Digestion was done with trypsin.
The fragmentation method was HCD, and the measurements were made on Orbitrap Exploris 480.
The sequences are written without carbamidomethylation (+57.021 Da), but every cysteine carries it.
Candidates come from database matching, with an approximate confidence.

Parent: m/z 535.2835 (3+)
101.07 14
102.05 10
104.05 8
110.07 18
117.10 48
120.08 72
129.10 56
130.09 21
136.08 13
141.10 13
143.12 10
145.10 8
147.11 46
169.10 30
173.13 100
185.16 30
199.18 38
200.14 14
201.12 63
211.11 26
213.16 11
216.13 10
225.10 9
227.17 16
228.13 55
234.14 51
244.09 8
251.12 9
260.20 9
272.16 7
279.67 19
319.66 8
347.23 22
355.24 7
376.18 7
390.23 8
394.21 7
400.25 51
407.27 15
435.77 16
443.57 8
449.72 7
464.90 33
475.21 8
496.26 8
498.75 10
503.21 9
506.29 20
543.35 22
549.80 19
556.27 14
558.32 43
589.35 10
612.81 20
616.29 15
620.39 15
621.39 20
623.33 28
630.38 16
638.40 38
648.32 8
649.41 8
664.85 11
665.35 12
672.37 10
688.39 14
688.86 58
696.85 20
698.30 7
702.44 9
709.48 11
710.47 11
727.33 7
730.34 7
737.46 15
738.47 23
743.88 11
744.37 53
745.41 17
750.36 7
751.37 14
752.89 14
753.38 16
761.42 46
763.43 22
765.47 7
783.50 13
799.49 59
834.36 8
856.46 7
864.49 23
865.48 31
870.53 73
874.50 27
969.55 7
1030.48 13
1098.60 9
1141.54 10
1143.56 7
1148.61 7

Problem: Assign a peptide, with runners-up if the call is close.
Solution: VQMFSHIMSPVISK, probability 0.99

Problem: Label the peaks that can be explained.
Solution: 101.07: imm(Q) | 104.05: imm(M) | 110.07: imm(H) | 120.08: imm(F) | 129.10: y1-H2O+ | 130.09: y1-NH3+ | 147.11: y1+ | 200.14: a2+ | 211.11: b2-NH3+ | 216.13: y2-H2O+ | 228.13: b2+ | 234.14: y2+ | 347.23: y3+ | 503.21: int MFSH | 506.29: y9++ | 543.35: y5+ | 549.80: y10++ | 623.33: y11++ | 630.38: y6+ | 688.86: y12++ | 730.34: b6+ | 743.88: y13-H2O++ | 744.37: y13-NH3++ | 752.89: y13++ | 761.42: y7+ | 874.50: y8+ | 1098.60: y10+
Looks chimeric with: ILRPASVTDQIFIK/3 at m/z 534.32, with 227.17: b2+ | 260.20: y2+ | 407.27: y3+ | 638.40: b6+ | 737.46: b7+ | 763.43: y6+ | 864.49: y7+